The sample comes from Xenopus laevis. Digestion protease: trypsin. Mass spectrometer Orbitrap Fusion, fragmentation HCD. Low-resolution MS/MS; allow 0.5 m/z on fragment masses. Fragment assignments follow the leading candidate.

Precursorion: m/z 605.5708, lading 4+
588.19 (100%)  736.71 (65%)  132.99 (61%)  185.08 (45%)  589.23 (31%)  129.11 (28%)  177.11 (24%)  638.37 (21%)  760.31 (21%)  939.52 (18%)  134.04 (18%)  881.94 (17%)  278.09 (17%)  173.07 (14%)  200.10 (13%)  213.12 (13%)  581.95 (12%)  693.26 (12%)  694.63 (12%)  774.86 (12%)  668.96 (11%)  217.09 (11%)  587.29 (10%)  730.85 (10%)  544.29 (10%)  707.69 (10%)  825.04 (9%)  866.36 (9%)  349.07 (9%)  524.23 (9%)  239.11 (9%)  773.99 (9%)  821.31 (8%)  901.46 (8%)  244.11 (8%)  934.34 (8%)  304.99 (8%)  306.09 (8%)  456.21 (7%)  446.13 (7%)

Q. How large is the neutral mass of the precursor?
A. The m/z less the proton mass (1.00728), all multiplied by 4, is 2418.254 Da.

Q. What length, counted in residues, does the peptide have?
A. It has 21 residues.

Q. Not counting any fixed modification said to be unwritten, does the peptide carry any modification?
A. The answer is no.

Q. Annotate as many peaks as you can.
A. y2 278.09, y4²⁺ 239.11, y8²⁺ 446.13, y10²⁺ 581.95, y11²⁺ 638.37, y13²⁺ 760.31, y14²⁺ 825.04, y15²⁺ 881.94, y15³⁺ 588.19, y18³⁺ 707.69, y19³⁺ 736.71, b2 213.12, b15²⁺ 866.36, y1-H2O 129.11, a2 185.08

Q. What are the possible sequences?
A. VISDKDLEMLLDRSDLVAQMK (confidence 0.99)

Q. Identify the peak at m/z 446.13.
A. mz=446.13; ion=y8²⁺; description=the last 8 residues (SDLVAQMK), charge 2+

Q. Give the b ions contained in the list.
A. b2 and b15.